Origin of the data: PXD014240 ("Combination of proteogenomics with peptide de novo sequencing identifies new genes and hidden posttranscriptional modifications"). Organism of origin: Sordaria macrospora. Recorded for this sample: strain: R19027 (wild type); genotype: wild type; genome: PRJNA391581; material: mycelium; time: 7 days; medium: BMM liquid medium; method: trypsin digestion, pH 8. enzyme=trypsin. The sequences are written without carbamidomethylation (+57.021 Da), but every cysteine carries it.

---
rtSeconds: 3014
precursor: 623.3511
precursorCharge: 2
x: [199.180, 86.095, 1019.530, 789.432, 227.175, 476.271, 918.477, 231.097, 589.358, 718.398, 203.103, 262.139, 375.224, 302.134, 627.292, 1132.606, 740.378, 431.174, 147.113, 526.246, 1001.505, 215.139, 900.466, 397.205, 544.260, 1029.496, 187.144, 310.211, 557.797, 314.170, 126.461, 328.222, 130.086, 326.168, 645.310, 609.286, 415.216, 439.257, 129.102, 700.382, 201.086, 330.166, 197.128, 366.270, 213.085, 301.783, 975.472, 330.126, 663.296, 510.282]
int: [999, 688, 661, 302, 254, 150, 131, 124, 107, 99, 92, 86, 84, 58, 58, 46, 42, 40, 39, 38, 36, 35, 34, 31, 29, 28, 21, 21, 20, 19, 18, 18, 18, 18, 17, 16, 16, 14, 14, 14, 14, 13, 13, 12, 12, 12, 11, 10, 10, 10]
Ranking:
#1 LITEAELTLDK (0.99)
Modified residues: none
Molecular formula: C55H96N12O20
Matched intensity: 92%
Bonds covered: 10 of 10
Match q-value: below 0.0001
From protein: Glutamate synthase [NADH] (SMACR_02431, A0A8S8ZNE8)
Identified fragments: y1+ = 147.113, y2+ = 262.139, y3+ = 375.224, y4+ = 476.271, y5+ = 589.358, y6+ = 718.398, y7+ = 789.432, y8+ = 918.477, y9+ = 1019.530, y10+ = 1132.606, b2+ = 227.175, b3+ = 328.222, y1-H2O+ = 129.102, y1-NH3+ = 130.086, y6-H2O+ = 700.382, y8-H2O+ = 900.466, y9-H2O+ = 1001.505, y10-H2O++ = 557.797, b3-H2O+ = 310.211, b4-H2O+ = 439.257, a2+ = 199.180, internal-IT-CO = 187.144, internal-IT-H2O = 197.128, internal-EA = 201.086, internal-TE-CO = 203.103, internal-TE-H2O = 213.085, internal-IT = 215.139, internal-TE = 231.097, internal-TEA = 302.134, internal-AEL = 314.170, internal-TLD = 330.166, internal-ITEA = 415.216, internal-TEAE = 431.174, immonium L/I = 86.095